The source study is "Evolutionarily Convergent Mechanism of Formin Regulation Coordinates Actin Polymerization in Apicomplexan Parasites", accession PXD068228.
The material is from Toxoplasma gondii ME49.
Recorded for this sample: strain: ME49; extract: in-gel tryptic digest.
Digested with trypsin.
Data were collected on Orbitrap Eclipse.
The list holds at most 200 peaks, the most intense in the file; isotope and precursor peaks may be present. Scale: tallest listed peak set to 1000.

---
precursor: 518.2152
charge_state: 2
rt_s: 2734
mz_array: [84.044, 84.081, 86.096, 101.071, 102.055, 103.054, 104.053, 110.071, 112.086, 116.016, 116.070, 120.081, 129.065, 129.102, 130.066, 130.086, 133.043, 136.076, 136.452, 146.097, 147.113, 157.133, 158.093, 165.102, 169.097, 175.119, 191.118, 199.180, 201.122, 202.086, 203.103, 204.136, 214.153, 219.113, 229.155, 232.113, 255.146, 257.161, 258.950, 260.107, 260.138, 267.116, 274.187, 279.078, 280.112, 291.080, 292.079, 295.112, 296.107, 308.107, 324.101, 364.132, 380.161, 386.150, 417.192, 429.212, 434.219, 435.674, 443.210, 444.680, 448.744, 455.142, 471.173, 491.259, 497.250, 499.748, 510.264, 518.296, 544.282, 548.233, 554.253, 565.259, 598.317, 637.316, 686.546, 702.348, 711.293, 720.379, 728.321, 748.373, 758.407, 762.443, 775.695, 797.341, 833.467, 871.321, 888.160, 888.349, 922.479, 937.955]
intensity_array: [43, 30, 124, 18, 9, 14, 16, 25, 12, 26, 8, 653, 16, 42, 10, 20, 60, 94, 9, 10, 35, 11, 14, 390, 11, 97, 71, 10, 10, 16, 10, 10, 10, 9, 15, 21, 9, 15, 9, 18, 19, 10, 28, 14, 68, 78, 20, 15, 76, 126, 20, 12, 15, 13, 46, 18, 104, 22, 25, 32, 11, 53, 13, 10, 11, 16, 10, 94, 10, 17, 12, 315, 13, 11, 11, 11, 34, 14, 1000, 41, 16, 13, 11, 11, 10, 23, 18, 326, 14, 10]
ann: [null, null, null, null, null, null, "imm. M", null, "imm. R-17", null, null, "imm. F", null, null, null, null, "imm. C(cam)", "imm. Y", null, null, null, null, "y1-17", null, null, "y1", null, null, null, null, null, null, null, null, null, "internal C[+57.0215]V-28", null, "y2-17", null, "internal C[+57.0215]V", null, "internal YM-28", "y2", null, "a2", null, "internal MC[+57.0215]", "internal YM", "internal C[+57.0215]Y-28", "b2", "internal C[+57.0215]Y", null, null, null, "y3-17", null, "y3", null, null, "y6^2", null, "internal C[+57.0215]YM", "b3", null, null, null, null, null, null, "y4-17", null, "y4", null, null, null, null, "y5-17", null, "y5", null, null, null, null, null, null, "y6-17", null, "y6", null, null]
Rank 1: FC[+57.0215]YMC[+57.0215]VR (very high, 99%)
Modifications: carbamidomethylation on C2 and carbamidomethylation on C5; Chemical formula: C44H66N12O11S3; Theoretical neutral mass: 1034.4136 Da; Precursor mass error: +2.2 ppm; Backbone bonds with an ion: 6 of 6; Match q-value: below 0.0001; Protein: SAG-related sequence SRS44 (SRS44, S8EZL1); Protein positions: 1238-1244; Species: Toxoplasma gondii; Measured neutral mass: 1034.416 Da; Order taken from the database: none